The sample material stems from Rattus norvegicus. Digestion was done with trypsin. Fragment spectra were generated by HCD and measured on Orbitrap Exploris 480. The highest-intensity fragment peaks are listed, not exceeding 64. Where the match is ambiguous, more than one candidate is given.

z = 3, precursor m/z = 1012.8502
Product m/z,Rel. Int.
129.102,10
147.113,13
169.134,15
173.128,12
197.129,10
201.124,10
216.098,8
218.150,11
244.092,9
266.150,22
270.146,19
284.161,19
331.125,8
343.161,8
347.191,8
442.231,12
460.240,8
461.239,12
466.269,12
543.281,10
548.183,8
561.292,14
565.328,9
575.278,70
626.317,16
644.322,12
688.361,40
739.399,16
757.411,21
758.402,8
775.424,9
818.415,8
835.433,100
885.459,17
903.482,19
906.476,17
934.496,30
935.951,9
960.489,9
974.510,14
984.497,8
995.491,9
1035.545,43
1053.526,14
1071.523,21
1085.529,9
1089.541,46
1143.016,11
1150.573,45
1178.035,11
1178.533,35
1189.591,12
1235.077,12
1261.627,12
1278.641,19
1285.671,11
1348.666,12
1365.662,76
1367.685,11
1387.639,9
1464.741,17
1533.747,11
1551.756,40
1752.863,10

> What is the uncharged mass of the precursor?
Neutral mass = 3 × (m/z − 1.00728) = 3035.529 Da.

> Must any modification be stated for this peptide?
None to report.

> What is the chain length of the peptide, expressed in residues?
29 residues.

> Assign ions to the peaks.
{"y1+": 147.113, "y2+": 218.150, "y3+": 347.191, "y4+": 461.239, "y5+": 575.278, "y6+": 688.361, "y7+": 835.433, "y8+": 934.496, "y9+": 1035.545, "y10+": 1150.573, "y11+": 1278.641, "y12+": 1365.662, "y13+": 1464.741, "y14+": 1551.756, "y18++": 974.510, "b2+": 201.124, "b5+": 460.240, "b6+": 561.292, "b8+": 775.424, "b9+": 903.482, "b10+": 960.489, "b11+": 1089.541, "b13+": 1285.671, "y1-H2O+": 129.102, "y7-NH3+": 818.415, "y11-NH3+": 1261.627, "y14-H2O+": 1533.747, "b3-H2O+": 284.161, "b5-H2O+": 442.231, "b6-H2O+": 543.281, "b7-H2O+": 644.322, "b8-H2O+": 757.411, "b9-H2O+": 885.459, "b11-H2O+": 1071.523, "a2+": 173.128, "internal-PV-CO": 169.134, "internal-PV": 197.129, "internal-SQ": 216.098, "internal-QD": 244.092, "internal-SQD": 331.125}

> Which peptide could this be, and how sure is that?
VTTSATTLQGEPVSISVSQDTVFINNEAK
Confidence: very high

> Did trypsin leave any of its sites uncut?
No missed cleavages.

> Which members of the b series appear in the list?
b2, b5, b6, b8, b9, b10, b11 and b13.

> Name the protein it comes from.
Stabilin-2 (Stab2, Q8CFM6), residues 540 to 568 (shared; other genes: 1).